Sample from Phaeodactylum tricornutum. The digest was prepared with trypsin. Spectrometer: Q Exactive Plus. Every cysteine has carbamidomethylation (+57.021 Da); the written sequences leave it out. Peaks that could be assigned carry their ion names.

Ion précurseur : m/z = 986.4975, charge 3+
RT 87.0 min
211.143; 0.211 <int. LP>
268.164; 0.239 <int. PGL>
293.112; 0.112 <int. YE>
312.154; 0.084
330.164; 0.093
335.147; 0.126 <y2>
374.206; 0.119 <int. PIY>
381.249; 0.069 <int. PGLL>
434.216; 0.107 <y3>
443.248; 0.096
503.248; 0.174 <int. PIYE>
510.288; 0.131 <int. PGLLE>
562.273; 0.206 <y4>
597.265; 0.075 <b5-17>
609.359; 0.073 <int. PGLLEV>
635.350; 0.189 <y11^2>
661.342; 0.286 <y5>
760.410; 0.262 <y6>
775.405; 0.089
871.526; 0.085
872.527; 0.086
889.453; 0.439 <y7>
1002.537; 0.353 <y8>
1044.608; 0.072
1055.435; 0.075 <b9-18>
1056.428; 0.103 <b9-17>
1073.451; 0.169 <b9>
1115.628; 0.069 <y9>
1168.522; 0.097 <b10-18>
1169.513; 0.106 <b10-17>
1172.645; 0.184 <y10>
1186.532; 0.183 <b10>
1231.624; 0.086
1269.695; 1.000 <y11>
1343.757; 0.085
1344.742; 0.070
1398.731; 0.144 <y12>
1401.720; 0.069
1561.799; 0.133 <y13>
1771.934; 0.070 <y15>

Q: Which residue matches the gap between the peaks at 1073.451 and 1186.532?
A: Here the gap is 113.081, a match for leucine or isoleucine (L/I) with its residue mass of 113.084.

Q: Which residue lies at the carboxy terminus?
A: R, arginine.

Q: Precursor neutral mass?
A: Taking the proton mass 1.00728 off the m/z and then multiplying by 3 gives 2956.471 Da.

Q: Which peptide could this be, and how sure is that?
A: QIDAWNTDELPIYEPGLLEVVQVCR 99%

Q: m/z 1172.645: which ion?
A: Peak m/z 1172.645 -> y10: the last 10 residues (GLLEVVQVCR), charge 1+.

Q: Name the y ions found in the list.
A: y2, y3, y4, y5, y6, y7, y8, y9, y10, y11, y12, y13 and y15.